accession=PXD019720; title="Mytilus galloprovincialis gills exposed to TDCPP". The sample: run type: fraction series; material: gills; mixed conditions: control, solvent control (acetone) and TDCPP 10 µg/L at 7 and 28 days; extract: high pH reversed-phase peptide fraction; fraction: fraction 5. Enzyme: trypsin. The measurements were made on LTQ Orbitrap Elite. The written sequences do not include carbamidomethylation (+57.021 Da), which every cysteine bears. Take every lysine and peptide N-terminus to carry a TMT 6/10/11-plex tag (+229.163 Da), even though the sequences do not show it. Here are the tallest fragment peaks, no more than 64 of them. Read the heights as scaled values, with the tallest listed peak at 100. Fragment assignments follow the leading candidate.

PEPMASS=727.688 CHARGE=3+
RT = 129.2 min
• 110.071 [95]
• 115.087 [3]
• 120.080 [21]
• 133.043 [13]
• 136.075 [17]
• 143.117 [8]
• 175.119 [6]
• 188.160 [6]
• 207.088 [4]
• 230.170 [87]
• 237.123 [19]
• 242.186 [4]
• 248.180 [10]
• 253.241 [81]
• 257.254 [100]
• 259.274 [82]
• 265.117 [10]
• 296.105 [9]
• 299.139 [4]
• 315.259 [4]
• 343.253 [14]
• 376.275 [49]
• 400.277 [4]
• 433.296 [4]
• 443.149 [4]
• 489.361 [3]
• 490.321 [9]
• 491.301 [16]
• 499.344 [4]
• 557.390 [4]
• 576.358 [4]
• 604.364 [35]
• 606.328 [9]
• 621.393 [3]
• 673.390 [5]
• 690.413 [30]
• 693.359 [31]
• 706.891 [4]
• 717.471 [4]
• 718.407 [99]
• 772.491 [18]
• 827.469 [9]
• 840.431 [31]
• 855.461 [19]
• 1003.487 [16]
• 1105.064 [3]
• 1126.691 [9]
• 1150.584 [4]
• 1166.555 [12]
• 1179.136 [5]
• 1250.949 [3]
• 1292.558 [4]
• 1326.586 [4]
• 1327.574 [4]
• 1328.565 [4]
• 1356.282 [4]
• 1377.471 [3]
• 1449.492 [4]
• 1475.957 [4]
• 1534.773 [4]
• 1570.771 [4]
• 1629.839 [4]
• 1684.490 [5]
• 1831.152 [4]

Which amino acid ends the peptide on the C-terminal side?
K = lysine.

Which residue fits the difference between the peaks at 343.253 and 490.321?
Observed 147.068, residue mass 147.068, matched to phenylalanine (F).

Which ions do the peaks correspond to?
376.275: y1 +K
491.301: y2 +D
606.328: y3 +D
693.359: y4 +S
840.431: y5 +F
1003.487: y6 +Y
1166.555: y7 +Y
1326.586: y8 +C
343.253: b1 +L
490.321: b2 +F
604.364: b3 +N
718.407: b4 +N
855.461: b5 +H
315.259: a1
690.413: a4
827.469: a5
110.071: imm H
120.080: imm F
133.043: imm C(cam)
136.075: imm Y
230.170: cleaved tag

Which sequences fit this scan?
LFNNHCYYFSDDK
Confidence in the match: 99%

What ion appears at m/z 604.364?
The peak at m/z 604.364 comes from b3, that is, the first 3 residues (LFN), charge 1+.

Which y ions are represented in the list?
y1, y2, y3, y4, y5, y6, y7 and y8.

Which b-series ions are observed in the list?
b1, b2, b3, b4 and b5.

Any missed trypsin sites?
Zero missed sites.